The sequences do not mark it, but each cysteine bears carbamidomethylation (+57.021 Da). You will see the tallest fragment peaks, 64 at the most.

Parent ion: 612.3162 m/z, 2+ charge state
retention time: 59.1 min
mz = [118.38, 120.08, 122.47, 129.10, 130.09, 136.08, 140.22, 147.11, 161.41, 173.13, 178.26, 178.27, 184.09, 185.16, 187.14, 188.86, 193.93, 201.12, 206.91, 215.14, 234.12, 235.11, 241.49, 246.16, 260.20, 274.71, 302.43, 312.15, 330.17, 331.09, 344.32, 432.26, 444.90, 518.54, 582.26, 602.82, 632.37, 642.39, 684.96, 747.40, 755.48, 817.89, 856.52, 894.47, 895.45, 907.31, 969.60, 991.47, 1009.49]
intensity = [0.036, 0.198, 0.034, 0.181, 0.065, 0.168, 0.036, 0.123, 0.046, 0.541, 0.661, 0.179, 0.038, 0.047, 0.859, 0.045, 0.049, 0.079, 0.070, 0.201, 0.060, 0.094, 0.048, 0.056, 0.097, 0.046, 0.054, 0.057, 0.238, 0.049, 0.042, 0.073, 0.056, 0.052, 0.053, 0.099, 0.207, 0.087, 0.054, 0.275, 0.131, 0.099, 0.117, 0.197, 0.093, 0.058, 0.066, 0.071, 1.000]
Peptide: TIDFDSLSVGR[Methyl]
Probability: 85%
Elemental formula: C53H86N14O19; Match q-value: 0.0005; Neutral mass: 1222.618 Da
Peak annotations: 246.16 (y2); 432.26 (y4); 632.37 (y6); 747.40 (y7); 894.47 (y8); 1009.49 (y9); 215.14 (b2); 330.17 (b3); 991.47 (y9-H2O); 312.15 (b3-H2O); 187.14 (a2); 173.13 (int SL-CO); 201.12 (int SL); 120.08 (imm F)

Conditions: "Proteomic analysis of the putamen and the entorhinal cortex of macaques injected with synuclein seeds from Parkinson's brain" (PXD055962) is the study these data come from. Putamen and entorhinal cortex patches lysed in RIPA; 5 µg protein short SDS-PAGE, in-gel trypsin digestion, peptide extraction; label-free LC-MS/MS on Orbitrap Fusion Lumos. The proteins were cleaved with trypsin. Fragment spectra were generated by HCD and measured on Orbitrap Fusion Lumos.